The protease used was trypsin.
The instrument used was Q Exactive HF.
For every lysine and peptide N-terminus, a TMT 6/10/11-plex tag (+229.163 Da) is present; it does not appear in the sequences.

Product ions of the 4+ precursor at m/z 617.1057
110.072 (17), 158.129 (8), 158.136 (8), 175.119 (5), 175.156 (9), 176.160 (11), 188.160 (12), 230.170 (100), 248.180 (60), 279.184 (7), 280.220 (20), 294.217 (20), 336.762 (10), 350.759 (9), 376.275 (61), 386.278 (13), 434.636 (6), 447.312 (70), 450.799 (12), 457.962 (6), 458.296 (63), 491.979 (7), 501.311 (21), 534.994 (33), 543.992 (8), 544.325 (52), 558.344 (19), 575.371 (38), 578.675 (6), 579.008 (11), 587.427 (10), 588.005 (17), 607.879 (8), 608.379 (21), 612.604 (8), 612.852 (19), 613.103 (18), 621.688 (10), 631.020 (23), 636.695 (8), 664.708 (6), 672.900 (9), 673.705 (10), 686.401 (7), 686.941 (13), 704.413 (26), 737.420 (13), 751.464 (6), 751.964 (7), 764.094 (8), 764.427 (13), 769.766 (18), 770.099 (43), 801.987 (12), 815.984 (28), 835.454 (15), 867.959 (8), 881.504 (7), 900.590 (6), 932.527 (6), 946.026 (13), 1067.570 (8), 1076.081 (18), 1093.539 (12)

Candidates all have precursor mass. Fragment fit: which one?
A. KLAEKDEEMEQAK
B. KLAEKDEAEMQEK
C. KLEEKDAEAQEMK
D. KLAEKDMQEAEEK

A, sequence KLAEKDEEMEQAK. The number of matched b and y ions is 23 for A, 13 for B, 10 for C and 10 for D.

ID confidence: 99%
Annotation:
376.275  y1
447.312  y2
575.371  y3
704.413  y4
835.454  y5
1093.539  y7
587.427  b1
294.217  b1^2
350.759  b2^2
386.278  b3^2
900.590  b4
450.799  b4^2
686.941  b6^2
458.296  b6^3
751.464  b7^2
501.311  b7^3
815.984  b8^2
544.325  b8^3
881.504  b9^2
588.005  b9^3
946.026  b10^2
631.020  b10^3
673.705  b11^3
558.344  y3-NH3
686.401  y4-H2O
612.604  prec-H2O^4
612.852  prec-NH3^4
230.170  whole tag
613.103  prec-NH3^4 13C
751.964  b7^2 13C